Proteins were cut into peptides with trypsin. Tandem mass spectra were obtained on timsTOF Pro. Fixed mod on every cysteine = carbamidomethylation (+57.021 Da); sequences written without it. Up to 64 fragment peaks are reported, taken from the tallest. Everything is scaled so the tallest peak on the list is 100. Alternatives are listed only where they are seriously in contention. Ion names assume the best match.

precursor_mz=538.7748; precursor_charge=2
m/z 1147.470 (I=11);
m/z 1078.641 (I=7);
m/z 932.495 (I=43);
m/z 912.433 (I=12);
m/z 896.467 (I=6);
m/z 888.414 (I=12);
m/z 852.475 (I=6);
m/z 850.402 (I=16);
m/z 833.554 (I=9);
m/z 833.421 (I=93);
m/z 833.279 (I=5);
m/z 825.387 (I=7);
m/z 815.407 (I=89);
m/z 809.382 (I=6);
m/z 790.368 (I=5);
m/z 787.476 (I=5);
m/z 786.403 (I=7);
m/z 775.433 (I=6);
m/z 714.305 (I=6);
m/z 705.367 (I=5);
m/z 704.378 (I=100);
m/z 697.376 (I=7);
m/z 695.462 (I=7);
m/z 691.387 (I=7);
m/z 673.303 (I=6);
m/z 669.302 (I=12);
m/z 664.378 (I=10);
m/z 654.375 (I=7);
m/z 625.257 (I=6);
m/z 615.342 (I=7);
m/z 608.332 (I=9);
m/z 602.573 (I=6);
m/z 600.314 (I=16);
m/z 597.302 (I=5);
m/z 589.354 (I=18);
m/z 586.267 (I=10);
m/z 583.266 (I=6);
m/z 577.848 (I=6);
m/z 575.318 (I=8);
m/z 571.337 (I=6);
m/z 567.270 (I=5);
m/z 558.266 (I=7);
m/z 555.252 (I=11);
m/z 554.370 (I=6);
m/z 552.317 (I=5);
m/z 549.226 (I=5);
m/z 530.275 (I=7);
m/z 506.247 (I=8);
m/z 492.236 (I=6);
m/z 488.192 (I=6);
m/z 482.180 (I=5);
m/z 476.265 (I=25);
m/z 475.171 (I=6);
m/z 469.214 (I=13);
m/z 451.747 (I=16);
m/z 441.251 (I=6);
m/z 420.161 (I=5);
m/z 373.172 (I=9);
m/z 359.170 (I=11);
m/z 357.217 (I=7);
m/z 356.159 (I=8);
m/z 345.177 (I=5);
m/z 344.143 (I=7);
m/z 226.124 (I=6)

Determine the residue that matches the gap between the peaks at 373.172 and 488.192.
The two peaks differ by 115.020; this matches aspartate (D), residue mass 115.027.

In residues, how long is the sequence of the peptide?
10 residues in total.

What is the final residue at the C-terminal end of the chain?
Lysine (K)

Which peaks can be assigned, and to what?
m/z 476.265: y4
m/z 589.354: y5 +L
m/z 704.378: y6 +D
m/z 833.421: y7 +E
m/z 932.495: y8 +V
m/z 373.172: b4
m/z 488.192: b5 +D
m/z 571.337: y5-H2O
m/z 815.407: y7-H2O
m/z 583.266: b6-H2O
m/z 825.387: b8-H2O
m/z 912.433: b9-H2O
m/z 345.177: a4
m/z 344.143: int. VED

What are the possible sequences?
{"GSVEDLELSK": 0.99}

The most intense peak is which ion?
Ion: y6. m/z: 704.378. Corresponds to the last 6 residues (DLELSK), charge 1+.

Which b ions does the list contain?
b4 and b5.